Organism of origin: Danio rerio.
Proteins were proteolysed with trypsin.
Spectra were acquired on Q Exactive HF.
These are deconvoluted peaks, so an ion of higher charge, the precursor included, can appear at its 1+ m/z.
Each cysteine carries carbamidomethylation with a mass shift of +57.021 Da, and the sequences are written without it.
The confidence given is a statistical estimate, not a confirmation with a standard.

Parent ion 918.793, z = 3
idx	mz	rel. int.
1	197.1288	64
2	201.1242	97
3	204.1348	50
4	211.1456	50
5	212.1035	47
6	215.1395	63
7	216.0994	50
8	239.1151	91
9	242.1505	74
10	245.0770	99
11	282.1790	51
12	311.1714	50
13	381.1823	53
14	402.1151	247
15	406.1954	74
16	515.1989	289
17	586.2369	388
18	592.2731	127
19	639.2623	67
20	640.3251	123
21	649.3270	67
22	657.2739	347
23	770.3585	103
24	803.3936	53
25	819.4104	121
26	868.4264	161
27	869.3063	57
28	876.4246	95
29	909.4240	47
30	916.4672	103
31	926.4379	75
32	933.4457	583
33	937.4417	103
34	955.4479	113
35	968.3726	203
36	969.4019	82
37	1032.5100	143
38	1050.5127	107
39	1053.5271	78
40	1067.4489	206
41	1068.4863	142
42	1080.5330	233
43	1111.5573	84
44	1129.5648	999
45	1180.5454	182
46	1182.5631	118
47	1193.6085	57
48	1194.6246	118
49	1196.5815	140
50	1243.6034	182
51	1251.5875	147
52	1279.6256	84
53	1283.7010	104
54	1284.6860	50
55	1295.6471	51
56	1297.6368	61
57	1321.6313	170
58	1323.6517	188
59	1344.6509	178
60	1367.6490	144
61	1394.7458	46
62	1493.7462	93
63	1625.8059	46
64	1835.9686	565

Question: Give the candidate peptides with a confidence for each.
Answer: THSGLSDGISLQTITNPVGGGGIWSDGK
Reliability: confident

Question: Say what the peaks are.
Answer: 197.13 int. PV, 201.12 int. LS, 204.13 y(2), 212.10 int. NP, 215.14 int. TI, 216.10 int. TN, 239.12 b(2), 242.15 int. LQ, 311.17 int. NPV, 406.20 y(4), 592.27 y(5), 640.33 b(13)-H2O^2, 649.33 b(13)^2, 819.41 y(8), 868.43 b(9), 876.42 y(9), 933.45 y(10), 937.44 b(10)-H2O, 955.45 b(10), 1032.51 y(11), 1050.51 b(11)-H2O, 1111.56 y(12)-H2O, 1129.56 y(12), 1196.58 b(12), 1243.60 y(13), 1279.63 b(13)-H2O, 1295.65 b(27)-H2O^2, 1297.64 b(13), 1344.65 y(14), 1493.75 b(15)-H2O, 1625.81 b(16)

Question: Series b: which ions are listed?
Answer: b2, b9, b10, b12, b13 and b16.

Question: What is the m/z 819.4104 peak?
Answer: The peak at m/z 819.4104 belongs to y(8), i.e. the last 8 residues (GGIWSDGK), charge 1+.

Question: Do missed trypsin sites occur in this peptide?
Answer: There are none.

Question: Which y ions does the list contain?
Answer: y2, y4, y5, y8, y9, y10, y11, y12, y13 and y14.